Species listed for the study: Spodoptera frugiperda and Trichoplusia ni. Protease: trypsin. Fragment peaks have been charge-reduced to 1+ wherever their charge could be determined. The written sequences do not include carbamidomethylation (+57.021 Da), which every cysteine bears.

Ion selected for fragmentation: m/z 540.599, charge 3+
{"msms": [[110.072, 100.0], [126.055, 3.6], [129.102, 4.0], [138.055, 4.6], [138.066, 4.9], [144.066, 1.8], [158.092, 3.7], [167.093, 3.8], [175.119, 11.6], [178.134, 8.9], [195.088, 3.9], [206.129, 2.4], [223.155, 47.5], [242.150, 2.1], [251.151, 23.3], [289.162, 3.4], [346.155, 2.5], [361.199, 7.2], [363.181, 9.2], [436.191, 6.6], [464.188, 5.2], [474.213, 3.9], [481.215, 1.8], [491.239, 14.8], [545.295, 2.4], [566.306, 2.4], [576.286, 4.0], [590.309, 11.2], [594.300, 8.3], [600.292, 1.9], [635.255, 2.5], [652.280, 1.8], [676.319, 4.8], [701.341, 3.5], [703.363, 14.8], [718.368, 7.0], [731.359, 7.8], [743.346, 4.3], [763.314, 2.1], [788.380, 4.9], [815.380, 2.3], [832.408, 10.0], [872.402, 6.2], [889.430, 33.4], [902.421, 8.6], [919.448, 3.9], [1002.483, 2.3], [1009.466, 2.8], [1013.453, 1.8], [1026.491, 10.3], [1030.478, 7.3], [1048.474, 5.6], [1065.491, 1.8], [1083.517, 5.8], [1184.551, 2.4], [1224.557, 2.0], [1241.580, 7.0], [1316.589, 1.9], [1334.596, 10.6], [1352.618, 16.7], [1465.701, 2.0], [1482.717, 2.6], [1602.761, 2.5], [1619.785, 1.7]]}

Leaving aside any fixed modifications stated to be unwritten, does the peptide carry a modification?
None to report.

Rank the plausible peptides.
* HIQGTGHGNQVQGMR - confident

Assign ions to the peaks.
immonium H = 110.072 | a2 = 223.155 | y8 = 889.430 | b2 = 251.151 | y13-NH3 = 1352.618 | y4 = 491.239 | a7 = 703.363 | y1 = 175.119 | y5 = 590.309 | y9 = 1026.491 | y7 = 832.408 | y3 = 363.181 | b9 = 902.421 | b6 = 594.300 | b7 = 731.359 | b10 = 1030.478 | b3-H2O = 361.199 | y6 = 718.368 | y12 = 1241.580 | y8-NH3 = 872.402 | y10 = 1083.517 | b8 = 788.380 | y13-H2O++ = 676.319 | b6-H2O = 576.286 | GH internal = 195.088 | y4-NH3 = 474.213 | GH-CO internal = 167.093 | y1-NH3 = 158.092 | y6-NH3 = 701.341 | y9-NH3 = 1009.466 | y14 = 1482.717 | y3-NH3 = 346.155 | a6 = 566.306 | y11 = 1184.551 | y7-NH3 = 815.380 | a10 = 1002.483 | IQ internal = 242.150 | y12-NH3 = 1224.557 | y14-NH3 = 1465.701 | b10-NH3 = 1013.453 | prec = 1619.785